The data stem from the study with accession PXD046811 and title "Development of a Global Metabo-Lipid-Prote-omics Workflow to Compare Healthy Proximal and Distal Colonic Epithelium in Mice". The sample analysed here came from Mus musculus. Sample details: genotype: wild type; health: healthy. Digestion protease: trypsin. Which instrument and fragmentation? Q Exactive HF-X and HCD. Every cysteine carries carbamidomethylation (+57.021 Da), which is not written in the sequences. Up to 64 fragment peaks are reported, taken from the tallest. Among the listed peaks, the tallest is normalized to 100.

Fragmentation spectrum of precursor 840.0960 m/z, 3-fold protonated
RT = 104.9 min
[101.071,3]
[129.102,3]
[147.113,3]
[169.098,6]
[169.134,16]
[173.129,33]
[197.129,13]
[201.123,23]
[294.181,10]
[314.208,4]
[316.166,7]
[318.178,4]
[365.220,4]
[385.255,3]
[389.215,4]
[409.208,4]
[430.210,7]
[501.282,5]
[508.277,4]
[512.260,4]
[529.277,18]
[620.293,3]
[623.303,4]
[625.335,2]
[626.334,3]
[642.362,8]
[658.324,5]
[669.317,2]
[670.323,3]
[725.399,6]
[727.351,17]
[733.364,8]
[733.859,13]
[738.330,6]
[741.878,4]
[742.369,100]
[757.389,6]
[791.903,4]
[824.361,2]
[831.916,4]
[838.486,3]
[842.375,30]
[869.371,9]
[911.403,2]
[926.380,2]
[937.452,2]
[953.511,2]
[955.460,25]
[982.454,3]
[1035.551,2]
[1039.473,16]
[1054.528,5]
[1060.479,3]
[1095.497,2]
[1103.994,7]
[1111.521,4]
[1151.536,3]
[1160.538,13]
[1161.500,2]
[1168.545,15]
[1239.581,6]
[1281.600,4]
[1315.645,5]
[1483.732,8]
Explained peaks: immonium Q 101.07, y6-NH3^2 365.22, y3 385.26, b12-H2O^2 733.36, b12-NH3^2 733.86, b12^2 742.37, b16^2 937.45, y16-NH3^2 955.46, y9 1035.55, b12 1483.73
Shortlist:
  LRQPPPCYLTAWDSSTFLPLR, 0.40
  KPEEGEGSPGTGGVQCYKILQRK, 0.05
The fragments do not clearly separate these candidates.